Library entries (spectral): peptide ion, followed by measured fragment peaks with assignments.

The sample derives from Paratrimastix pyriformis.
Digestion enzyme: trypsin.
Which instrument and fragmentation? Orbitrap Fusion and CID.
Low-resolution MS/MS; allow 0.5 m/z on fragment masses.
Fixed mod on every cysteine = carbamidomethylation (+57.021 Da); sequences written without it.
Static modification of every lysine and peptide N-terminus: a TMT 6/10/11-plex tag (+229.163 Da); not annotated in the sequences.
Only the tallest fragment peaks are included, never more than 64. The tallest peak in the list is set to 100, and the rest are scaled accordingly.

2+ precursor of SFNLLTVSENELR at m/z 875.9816
288.32	12	y2
317.23	8	b1
376.26	13	?
447.20	19	?
464.35	11	b2
514.19	6	y4-NH3
531.26	29	y4
576.26	13	?
578.21	37	b3
579.29	8	b3+i
663.39	12	a4
691.29	48	b4
730.31	7	y6-NH3
747.35	29	y6
767.34	6	?
776.43	9	a5
804.44	48	b5
805.45	7	b5+i
823.97	14	?
833.53	9	?
846.40	23	y7
851.87	8	?
853.12	11	?
854.36	39	?
858.25	26	?
859.31	9	?
859.97	8	?
861.20	13	?
864.31	49	?
867.20	100	precursor-H2O^2
887.49	12	b6-H2O
891.40	9	?
905.46	26	b6
909.94	8	?
947.52	59	y8
962.69	9	?
968.08	15	?
986.50	25	b7-H2O
987.45	9	b7-H2O+i
1004.52	25	b7
1016.91	12	?
1017.57	9	?
1018.58	8	?
1052.92	9	?
1060.77	46	y9
1081.79	36	?
1091.69	10	b8
1110.69	11	?
1111.51	16	?
1117.29	46	?
1173.66	24	y10
1202.66	9	b9-H2O
1220.91	18	?
1287.74	23	y11
1334.58	6	b10
1434.81	20	y12
1463.89	30	b11
1521.90	20	?
1576.85	14	b12
1592.92	9	?
1593.89	11	?
1594.84	24	?
1595.92	20	?
1596.93	9	?
Match probability: 99%